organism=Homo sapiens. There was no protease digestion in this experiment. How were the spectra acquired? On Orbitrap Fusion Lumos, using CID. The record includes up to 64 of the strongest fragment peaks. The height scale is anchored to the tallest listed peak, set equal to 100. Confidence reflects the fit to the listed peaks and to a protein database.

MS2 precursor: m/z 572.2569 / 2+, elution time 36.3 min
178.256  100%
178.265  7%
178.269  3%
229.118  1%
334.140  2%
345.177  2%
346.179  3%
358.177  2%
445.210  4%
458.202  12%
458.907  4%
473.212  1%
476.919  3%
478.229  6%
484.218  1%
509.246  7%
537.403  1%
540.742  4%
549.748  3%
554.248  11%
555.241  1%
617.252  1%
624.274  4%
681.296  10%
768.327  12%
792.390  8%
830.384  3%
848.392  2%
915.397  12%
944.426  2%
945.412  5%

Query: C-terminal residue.
It is tyrosine (Y).

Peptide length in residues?
The peptide has 10 residues.

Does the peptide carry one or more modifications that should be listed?
No reportable modification.

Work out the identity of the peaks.
458.20 = y8(2+); 768.33 = y7; 915.40 = y8; 681.30 = y6; 509.25 = y4; 945.41 = b9-NH3; 624.27 = y5; 445.21 = b4-H2O; 830.38 = b8-H2O; 944.43 = b9-H2O; 848.39 = b8; 358.18 = b3-H2O; 617.25 = b6-H2O; 473.21 = b9-NH3(2+); 229.12 = b2

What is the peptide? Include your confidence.
EVFSGDGRNY, probability 0.99

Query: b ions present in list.
b2 and b8.